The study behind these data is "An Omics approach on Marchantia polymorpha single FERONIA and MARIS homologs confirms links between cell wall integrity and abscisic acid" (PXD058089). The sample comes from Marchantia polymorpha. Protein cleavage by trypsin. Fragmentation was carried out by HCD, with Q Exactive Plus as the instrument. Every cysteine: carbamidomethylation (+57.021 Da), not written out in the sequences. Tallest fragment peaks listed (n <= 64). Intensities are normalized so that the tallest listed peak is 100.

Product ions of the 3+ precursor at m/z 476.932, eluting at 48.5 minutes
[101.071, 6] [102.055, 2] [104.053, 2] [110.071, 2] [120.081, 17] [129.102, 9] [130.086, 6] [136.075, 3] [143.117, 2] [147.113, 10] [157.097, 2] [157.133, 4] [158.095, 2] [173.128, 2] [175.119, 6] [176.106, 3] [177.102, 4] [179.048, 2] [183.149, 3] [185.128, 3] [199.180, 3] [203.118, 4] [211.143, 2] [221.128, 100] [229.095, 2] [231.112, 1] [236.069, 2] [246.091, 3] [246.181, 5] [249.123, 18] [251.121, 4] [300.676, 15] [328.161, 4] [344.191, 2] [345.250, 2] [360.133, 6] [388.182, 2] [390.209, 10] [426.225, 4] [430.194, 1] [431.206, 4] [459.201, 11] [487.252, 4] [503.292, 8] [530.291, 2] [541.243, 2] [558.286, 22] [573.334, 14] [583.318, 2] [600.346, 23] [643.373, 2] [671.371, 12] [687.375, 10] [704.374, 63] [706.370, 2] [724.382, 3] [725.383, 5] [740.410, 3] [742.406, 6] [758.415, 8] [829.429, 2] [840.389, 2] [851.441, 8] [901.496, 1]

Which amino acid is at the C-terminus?
It is arginine (R).

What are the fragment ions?
y5 (600.35) | b6 (558.29) | y5^2+ (300.68) | b7 (671.37) | y6 (687.38) | y3 (390.21) | y7 (758.42) | y4 (503.29) | b8 (742.41) | y1 (175.12) | imm. Q (101.07) | b8-NH3 (725.38) | b5 (487.25) | y7-H2O (740.41) | a6 (530.29) | y6^2+ (344.19) | b9 (829.43) | b4 (388.18) | y1-NH3 (158.10) | a7 (643.37) | y5-NH3 (583.32)

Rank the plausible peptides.
KGSDVAIASPLSQR
Estimated probability: 0.99

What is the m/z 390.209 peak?
Peak m/z 390.209 -> y3: the last 3 residues (SQR), charge 1+.